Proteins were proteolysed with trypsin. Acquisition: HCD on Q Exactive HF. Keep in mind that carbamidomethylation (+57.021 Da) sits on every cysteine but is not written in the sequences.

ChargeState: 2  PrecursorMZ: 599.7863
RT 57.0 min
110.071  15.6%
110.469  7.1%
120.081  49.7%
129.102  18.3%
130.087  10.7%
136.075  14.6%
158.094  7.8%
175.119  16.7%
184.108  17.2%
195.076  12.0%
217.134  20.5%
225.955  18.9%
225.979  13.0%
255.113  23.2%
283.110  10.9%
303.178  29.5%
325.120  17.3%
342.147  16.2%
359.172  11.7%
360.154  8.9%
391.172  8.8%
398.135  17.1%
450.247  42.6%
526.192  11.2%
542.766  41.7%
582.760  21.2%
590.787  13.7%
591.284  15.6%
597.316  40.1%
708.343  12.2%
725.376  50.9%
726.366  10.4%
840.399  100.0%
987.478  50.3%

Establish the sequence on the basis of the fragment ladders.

At charge 2+, a precursor m/z of 599.7863 gives a neutral mass of 1197.558 Da.

y series | from C-terminus | start H2O + H+ (19.018):
y1 175.119: +156.101 = R
y ion 303.178: +128.059 = maybe Q, or A + G; order not shown
y ion 450.247: +147.069 = F
y ion 597.316: +147.069 = F
y ion 725.376: +128.060 = Q
y ion 840.399: +115.023 = D
y ion 987.478: +147.079 = F
Whole peptide (MH+) minus the last y ion: 211.09 = maybe N + P; order not shown

What the steps support is [211.09]FDQFF[128.059]R; they leave the rest open.

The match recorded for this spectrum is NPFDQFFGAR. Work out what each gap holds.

Gap 211.09 -> NP (211.096)
Gap 128.059 -> GA (128.059)
Total: 1197.557 Da calculated, 1197.558 Da from the precursor.

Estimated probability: 0.99
Annotation: y7 (840.399); y6 (725.376); y8 (987.478); imm(F) (120.081); y4 (450.247); y9^2 (542.766); y5 (597.316); y3 (303.178); a2 (184.108); y1 (175.119); b3-17 (342.147); p-18^2+i (591.284); p-18^2 (590.787); y6-17 (708.343); b2-17 (195.076); b3 (359.172); internal PFD (360.154); y1-17 (158.094)